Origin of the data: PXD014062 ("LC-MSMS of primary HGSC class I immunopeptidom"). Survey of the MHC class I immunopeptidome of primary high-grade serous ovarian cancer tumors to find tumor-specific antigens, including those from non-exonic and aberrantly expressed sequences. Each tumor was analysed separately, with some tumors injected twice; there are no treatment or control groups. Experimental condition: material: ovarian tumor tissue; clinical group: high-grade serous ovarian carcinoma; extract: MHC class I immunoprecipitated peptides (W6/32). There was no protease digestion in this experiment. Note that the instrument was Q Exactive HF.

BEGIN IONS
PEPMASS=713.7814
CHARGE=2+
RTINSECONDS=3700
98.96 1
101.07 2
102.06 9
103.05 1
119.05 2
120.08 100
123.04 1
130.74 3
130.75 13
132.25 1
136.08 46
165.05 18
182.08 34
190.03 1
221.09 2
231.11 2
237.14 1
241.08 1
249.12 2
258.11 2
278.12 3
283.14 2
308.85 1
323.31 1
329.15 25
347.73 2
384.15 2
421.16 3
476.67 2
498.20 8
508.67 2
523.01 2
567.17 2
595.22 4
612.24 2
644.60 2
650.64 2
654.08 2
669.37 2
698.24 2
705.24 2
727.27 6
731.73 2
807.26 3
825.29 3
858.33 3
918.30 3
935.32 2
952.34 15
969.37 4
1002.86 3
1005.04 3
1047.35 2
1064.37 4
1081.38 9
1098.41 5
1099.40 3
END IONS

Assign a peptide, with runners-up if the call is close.
1. YGYNNDNQEFY, probability 0.99

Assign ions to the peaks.
120.08 is imm. F; 136.08 is imm. Y; 182.08 is y1; 329.15 is y2; 952.34 is b8-NH3; 102.06 is imm. E; 1081.38 is b9-NH3; 498.20 is b4; 727.27 is b6; 1098.41 is b9; 595.22 is b5-NH3; 969.37 is b8; 278.12 is internal-YN; 258.11 is internal-QE; 101.07 is imm. Q; 384.15 is b3; 612.24 is b5; 221.09 is b2